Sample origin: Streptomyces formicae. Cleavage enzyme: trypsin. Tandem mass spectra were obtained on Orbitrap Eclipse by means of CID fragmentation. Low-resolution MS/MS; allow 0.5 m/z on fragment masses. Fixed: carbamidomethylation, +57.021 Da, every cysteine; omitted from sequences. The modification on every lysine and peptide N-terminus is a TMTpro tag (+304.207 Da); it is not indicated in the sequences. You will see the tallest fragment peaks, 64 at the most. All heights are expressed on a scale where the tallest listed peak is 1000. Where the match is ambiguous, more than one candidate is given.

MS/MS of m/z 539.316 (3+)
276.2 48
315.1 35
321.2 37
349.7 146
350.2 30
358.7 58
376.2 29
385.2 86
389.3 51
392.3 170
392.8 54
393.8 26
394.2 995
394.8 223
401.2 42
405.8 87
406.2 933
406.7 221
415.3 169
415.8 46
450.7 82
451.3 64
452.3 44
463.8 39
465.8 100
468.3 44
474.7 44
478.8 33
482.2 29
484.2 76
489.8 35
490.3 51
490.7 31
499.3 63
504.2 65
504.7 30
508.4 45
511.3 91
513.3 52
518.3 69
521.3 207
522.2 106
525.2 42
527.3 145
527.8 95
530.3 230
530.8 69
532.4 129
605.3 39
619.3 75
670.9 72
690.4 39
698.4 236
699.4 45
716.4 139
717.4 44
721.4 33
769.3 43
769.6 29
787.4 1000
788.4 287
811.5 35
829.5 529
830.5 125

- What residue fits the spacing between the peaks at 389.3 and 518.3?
  Between the peaks lies a gap of 129.0, matching glutamate (E), for which the residue mass is 129.0.

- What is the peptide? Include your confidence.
  NLPSLPATELTR (almost certain, 99%)

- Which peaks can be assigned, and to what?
  276.2,y2
389.3,y3
394.2,y7^2
450.7,y8^2
518.3,y4
532.4,b2
619.3,y5
690.4,y6
698.4,b4-18
716.4,b4
717.4,b4 isotope
787.4,y7
788.4,y7 isotope
829.5,b5
830.5,b5 isotope

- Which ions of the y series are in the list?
  y2, y3, y4, y5, y6, y7 and y8.

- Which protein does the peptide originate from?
  Uncharacterized protein, similar to the N-terminal domain of Lon protease (KY5_2035, A0A291Q6E1), residues 228 to 239.

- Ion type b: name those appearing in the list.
  b2, b4 and b5.

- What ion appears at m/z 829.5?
  m/z 829.5 represents b5, namely the first 5 residues (NLPSL), charge 1+.